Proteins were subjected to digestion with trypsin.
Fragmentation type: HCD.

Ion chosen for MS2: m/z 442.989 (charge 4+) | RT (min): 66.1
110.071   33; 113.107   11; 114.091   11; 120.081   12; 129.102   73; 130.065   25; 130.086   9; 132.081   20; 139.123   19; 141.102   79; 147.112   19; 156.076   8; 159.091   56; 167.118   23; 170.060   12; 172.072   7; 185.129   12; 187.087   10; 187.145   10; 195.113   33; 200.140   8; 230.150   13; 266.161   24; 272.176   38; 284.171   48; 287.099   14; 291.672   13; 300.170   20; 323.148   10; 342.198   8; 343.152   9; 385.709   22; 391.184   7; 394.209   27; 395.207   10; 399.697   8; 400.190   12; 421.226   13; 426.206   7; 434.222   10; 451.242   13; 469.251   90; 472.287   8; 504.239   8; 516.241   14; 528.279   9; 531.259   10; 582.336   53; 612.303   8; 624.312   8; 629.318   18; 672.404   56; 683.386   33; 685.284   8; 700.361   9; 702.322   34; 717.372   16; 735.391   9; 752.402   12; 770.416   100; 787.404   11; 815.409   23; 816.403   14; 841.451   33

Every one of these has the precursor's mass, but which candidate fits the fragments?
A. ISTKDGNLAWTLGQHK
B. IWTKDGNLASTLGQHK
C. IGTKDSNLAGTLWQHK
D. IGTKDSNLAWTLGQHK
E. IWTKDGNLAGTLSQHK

B - IWTKDGNLASTLGQHK.

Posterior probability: 99%
Interpreted peaks: 110.07 is Imm-H, 129.10 is y1-18, 130.09 is y1-17, 147.11 is y1, 159.09 is Imm-W, 172.07 is int GN, 185.13 is int LA, 230.15 is int TK, 266.16 is y2-18, 272.18 is a2, 284.17 is y2, 287.10 is int DGN, 291.67 is y5^2, 300.17 is b2, 323.15 is int GQH, 342.20 is y6^2, 385.71 is y7^2, 395.21 is y3-17, 399.70 is b7-17^2, 421.23 is y8^2, 451.24 is y4-18, 469.25 is y4, 531.26 is int WTKD, 582.34 is y5, 612.30 is y12-17^2, 683.39 is y6, 735.39 is y14^2, 752.40 is y7-18, 770.42 is y7, 787.40 is a7, 815.41 is b7, 841.45 is y8